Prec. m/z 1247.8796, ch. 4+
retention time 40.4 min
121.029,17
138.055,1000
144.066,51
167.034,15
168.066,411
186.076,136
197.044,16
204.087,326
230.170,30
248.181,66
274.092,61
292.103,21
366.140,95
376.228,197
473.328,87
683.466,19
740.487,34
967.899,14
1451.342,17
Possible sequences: unknown

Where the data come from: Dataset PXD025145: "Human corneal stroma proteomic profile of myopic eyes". Taxonomy: Homo sapiens. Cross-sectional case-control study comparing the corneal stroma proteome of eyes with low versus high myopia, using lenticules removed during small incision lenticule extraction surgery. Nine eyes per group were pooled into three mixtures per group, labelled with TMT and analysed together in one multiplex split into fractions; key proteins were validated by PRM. Enzymatic digestion was performed using trypsin. Acquisition details: instrument Q Exactive, fragmentation HCD.